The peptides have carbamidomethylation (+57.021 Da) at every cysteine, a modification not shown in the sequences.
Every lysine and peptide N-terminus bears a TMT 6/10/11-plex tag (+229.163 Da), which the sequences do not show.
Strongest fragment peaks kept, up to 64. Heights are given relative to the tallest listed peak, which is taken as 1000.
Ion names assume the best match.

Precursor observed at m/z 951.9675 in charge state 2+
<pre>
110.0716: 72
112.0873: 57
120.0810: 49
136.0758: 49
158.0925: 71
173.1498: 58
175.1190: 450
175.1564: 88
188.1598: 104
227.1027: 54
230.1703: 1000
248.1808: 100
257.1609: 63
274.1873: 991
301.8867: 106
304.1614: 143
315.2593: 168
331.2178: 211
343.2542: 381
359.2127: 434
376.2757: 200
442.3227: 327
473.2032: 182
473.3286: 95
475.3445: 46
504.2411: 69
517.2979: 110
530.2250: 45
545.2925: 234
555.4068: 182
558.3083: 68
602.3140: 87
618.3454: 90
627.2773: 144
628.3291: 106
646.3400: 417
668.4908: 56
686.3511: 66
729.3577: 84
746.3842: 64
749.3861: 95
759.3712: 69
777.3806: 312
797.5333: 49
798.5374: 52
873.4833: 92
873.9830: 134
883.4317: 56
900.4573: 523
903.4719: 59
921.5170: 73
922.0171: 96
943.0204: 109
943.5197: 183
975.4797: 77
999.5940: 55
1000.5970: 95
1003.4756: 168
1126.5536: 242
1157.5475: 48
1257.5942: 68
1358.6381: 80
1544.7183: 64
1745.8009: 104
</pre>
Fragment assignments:
  175.1190 y(1)
  274.1873 y(2)
  746.3842 y(6)
  900.4573 y(8)
  1126.5536 y(10)
  1257.5942 y(11)
  1358.6381 y(12)
  1544.7183 y(13)
  359.2127 b(1)
  545.2925 b(2)
  646.3400 b(3)
  777.3806 b(4)
  1003.4756 b(6)
  1157.5475 b(8)
  158.0925 y(1)-NH3
  257.1609 y(2)-NH3
  729.3577 y(6)-NH3
  883.4317 y(8)-NH3
  628.3291 b(3)-H2O
  759.3712 b(4)-H2O
  331.2178 a(1)
  517.2979 a(2)
  618.3454 a(3)
  749.3861 a(4)
  975.4797 a(6)
  227.1027 internal-PE
  473.2032 internal-PPYD
  627.2773 internal-PGPPYD
  112.0873 imm R-NH3
  136.0758 imm Y
  230.1703 whole tag
First choice: EWTMPEPGPPYDVR
Estimated probability: 99%
Modified residues: only the fixed ones | Elemental formula: C84[13C]4H128N19[15N]O25S | Theoretical neutral mass: 1901.9185 Da | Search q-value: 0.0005 | Protein match: Myomesin-3 (Myom3, A2ABU4) | Protein positions: 798-811 | Species: Mus musculus | Measured neutral mass: 1901.920 Da

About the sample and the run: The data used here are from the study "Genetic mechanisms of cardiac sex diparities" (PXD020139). Taxon: Mus musculus. Sample conditions: material: heart; mixed conditions: sexes and strains or genotypes in one TMT set; fraction: 3. Digestion protease: trypsin. Instrument: Q Exactive HF; fragmentation: HCD.